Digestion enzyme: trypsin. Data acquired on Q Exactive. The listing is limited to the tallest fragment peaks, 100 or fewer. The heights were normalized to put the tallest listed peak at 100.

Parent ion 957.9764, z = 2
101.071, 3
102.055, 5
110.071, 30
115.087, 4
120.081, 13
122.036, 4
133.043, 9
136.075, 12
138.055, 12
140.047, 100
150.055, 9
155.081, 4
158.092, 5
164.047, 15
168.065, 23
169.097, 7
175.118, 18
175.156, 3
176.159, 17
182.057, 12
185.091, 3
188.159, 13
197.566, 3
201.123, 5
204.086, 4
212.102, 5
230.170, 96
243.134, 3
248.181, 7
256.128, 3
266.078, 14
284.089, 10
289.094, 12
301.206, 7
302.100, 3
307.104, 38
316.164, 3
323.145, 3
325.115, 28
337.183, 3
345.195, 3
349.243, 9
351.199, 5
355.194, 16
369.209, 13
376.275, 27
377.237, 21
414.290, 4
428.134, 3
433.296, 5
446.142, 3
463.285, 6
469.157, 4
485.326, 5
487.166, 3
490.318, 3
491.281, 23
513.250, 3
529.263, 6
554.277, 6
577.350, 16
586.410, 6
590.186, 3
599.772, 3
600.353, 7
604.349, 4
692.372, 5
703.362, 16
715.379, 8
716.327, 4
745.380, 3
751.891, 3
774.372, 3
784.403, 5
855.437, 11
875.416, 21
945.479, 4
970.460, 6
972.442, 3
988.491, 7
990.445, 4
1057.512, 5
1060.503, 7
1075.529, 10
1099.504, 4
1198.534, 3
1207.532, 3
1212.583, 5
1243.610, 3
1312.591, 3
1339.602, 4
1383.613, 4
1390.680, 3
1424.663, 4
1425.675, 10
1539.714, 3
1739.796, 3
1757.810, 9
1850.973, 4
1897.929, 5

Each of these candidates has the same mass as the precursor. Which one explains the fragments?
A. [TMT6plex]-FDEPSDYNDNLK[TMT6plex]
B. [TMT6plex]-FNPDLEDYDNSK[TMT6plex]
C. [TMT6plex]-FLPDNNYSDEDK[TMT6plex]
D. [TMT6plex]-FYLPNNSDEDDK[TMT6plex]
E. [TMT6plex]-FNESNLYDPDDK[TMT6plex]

B: [TMT6plex]-FNPDLEDYDNSK[TMT6plex]. The b and y ion matches total 2 for A, 13 for B, 5 for C, 3 for D and 5 for E.

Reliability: secure, 99%
What each peak is: 102.055: immonium E, 120.081: immonium F, 136.075: immonium Y, 230.170: intact tag, 349.243: a1, 376.275: y1, 377.237: b1, 463.285: a2, 491.281: b2, 577.350: y3, 692.372: y4, 703.362: b4, 855.437: y5, 945.479: b6, 970.460: y6, 1060.503: b7, 1099.504: y7, 1212.583: y8, 1424.663: y10